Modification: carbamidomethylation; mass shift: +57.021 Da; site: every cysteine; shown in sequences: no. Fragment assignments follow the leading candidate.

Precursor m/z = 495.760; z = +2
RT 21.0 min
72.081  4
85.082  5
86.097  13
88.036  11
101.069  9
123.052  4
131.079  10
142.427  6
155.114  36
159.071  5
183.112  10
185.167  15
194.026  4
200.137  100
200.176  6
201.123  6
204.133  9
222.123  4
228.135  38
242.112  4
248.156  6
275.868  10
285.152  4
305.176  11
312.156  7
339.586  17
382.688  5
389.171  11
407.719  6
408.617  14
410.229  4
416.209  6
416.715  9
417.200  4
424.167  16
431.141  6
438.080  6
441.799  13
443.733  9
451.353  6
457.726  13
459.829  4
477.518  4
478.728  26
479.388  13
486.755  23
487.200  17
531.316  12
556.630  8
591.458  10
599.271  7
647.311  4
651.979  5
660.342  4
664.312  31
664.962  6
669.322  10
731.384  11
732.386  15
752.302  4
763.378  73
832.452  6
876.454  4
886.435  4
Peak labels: 204.133 [y2 +GK]; 305.176 [y3 +T]; 664.312 [y6 +TEE]; 763.378 [y7 +V]; 876.454 [y8 +I]; 228.135 [b2 +NI]; 416.209 [y4-H2O]; 417.200 [y4-NH3]; 410.229 [b4-H2O]; 669.322 [b6-NH3]; 200.137 [a2]; 486.755 [prec-H2O++]; 183.112 [internal VT-H2O]; 201.123 [internal VT]; 72.081 [imm V]; 86.097 [imm L/I]
Candidates:
1. NIVTEETGK (0.98)
Share of listed intensity explained: 44%; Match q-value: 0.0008; Source protein: sucrose-phosphate phosphatase (L484_006443, W9SD97); Residues: 220-228; Residues whose order the peaks leave open: T4-E6, G8-K9

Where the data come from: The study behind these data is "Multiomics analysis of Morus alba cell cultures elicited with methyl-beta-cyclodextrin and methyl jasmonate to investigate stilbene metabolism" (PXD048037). The sample originates from Morus alba. Recorded for this sample: material: suspension culture cells; extract: total protein, phenol extraction, tryptic digest. For digestion, trypsin was used. Measured on 6550 iFunnel Q-TOF LC/MS (CID).